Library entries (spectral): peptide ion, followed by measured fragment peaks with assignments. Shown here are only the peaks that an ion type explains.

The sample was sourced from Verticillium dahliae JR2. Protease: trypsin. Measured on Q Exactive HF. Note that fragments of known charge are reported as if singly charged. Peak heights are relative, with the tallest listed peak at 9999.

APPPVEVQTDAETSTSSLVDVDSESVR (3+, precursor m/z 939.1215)
(201.088,343) internal AE; (228.135,141) internal VQ; (266.149,281) b3+; (274.187,156) y2+; (361.220,822) y3+; (391.235,153) internal PPPV; (417.163,278) internal TDAE; (462.269,297) b5+
(520.277,308) internal PPPVE; (577.294,2580) y5+; (591.314,550) b6+; (619.346,153) internal PPPVEV; (690.384,1181) b7+; (692.321,2025) y6+; (791.390,3166) y7+; (818.442,1515) b8+
(888.411,142) y8-H2O+; (906.417,8119) y8+; (919.482,854) b9+; (1005.484,9999) y9+; (1034.514,2488) b10+; (1105.551,2827) b11+; (1118.567,2479) y10+; (1205.599,3208) y11+
(1217.570,146) b12-NH3+; (1234.593,4785) b12+; (1292.633,2470) y12+; (1317.627,292) b13-H2O+; (1318.606,278) b13-NH3+; (1335.643,2783) b13+; (1393.680,1168) y13+; (1404.663,1944) b14-H2O+
(1422.667,457) b14+; (1505.712,869) b15-H2O+; (1581.747,243) y15+; (1592.741,433) b16-H2O+; (1679.761,865) b17-H2O+
P(correct): 98%

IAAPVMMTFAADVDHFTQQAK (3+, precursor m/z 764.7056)
(185.129,9999) b2+; (201.123,1221) y2-NH3+; (268.166,2040) internal APV; (320.161,1317) internal TFA; (575.314,2263) y5+; (665.829,1079) y12++; (722.379,3909) y6+; (739.353,1509) y13++
(789.878,4791) y14++; (855.411,3186) y15++; (859.448,4349) y7+; (920.930,6487) y16++; (974.459,2860) y8+; (1188.551,4417) y10+; (1259.591,5828) y11+; (1330.619,3897) y12+
(1477.690,2083) y13+; (1578.743,1599) y14+
P(correct): 90%